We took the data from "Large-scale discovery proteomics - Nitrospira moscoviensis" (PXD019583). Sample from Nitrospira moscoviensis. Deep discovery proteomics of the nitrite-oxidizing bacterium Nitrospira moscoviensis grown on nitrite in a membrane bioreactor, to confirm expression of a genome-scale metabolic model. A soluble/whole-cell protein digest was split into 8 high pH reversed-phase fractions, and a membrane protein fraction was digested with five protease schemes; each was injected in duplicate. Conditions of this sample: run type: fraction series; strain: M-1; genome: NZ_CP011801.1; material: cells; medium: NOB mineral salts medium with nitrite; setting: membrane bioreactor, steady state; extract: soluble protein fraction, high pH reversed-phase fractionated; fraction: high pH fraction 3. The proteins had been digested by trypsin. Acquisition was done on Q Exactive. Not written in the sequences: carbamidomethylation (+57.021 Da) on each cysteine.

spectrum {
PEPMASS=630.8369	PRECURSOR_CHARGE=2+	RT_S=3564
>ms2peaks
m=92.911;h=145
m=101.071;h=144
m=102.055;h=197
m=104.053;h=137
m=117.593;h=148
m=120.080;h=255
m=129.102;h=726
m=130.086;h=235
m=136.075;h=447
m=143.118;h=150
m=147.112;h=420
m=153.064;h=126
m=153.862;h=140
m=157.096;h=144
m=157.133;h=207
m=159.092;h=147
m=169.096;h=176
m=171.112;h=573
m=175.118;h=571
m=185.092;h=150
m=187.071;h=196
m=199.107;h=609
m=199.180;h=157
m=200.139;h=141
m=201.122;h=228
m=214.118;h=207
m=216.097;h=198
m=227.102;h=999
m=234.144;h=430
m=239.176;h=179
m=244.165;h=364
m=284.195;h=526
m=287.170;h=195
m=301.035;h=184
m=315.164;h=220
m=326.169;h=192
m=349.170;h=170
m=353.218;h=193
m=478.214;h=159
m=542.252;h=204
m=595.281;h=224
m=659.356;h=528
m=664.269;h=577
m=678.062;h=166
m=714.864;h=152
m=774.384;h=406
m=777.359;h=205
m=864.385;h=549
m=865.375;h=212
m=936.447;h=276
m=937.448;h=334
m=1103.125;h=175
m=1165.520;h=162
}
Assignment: IGLLSIGEEDSK, probability 0.99
Formula: C54H93N13O21
From protein: Phosphate acyltransferase (plsX, A0A0K2G901)
Protein's organism: Nitrospira moscoviensis
Measured neutral mass: 1259.659 Da
Residues the ladder does not order: I1-G2, G7-E8
Ion assignments: Imm-E at 102.055, y1-H2O at 129.102, y1-NH3 at 130.086, a2 at 143.118, y1 at 147.112, b2 at 171.112, y2 at 234.144, b3 at 284.195, y3 at 349.170, y4 at 478.214, y6 at 664.269, y7 at 777.359, y8 at 864.385